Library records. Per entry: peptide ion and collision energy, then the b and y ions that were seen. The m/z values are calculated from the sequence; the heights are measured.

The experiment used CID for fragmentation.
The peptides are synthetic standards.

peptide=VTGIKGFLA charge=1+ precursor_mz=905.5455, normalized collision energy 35
371.229	8	b4
499.324	8	b5
535.324	21	y5
556.345	8	b6
648.408	3	y6
703.414	57	b7
705.429	13	y7
806.477	3	y8
816.498	100	b8

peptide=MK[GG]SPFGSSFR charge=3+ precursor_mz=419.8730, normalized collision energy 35
175.119	4	y1
187.596	3	b2^2
205.113	2	y3^2
248.629	24	y4^2
277.140	24	y5^2
279.639	8	b4^2
322.187	20	y2
350.674	1	y6^2
353.173	100	b5^2
374.186	17	b2
381.684	51	b6^2
399.201	27	y7^2
409.219	31	y3
425.200	2	b7^2
442.717	17	y8^2
461.218	8	b3
468.716	7	b8^2
496.251	25	y4
542.250	2	b9^2
553.273	98	y5
558.270	6	b4
563.786	20	y9^2
700.341	3	y6
705.339	27	b5
762.360	8	b6
849.392	1	b7

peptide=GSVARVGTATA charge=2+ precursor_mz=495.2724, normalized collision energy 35
191.103	14	y2
244.129	6	b3
262.140	6	y3
315.166	5	b4
363.187	9	y4
400.225	6	b9^2
420.209	14	y5
423.246	28	y9^2
450.749	100	b10^2
466.762	5	y10^2
471.267	28	b5
519.277	17	y6
570.336	18	b6
627.357	23	b7
675.378	15	y7
728.405	23	b8
746.416	28	y8
799.442	40	b9
845.484	3	y9

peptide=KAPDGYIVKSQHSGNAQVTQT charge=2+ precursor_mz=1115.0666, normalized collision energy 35
297.192	1	b3
349.172	2	y3
412.219	33	b4
448.240	32	y4
576.299	17	y5
629.295	1	y12^2
632.304	7	b6
647.336	1	y6
662.854	1	b12^2
693.342	1	y13^2
706.370	1	b13^2
745.388	21	b7
761.379	1	y7
799.418	17	y15^2
818.400	15	y8
827.421	13	b16^2
844.456	27	b8
880.950	3	y16^2
891.450	34	b17^2
905.432	17	y9
909.461	39	y17^2
940.984	87	b18^2
966.974	7	y18^2
972.551	35	b9
991.508	46	b19^2
1015.500	93	y19^2
1042.491	29	y10
1051.019	47	y20^2
1055.537	100	b20^2
1059.583	5	b10
1170.550	5	y11
1187.642	16	b11
1257.582	38	y12
1324.701	31	b12
1385.677	31	y13
1411.733	8	b13
1468.754	40	b14
1484.745	20	y14
1582.797	64	b15
1597.829	6	y15
1653.834	7	b16
1760.893	1	y16
1781.893	3	b17
1817.914	46	y17
1880.961	2	b18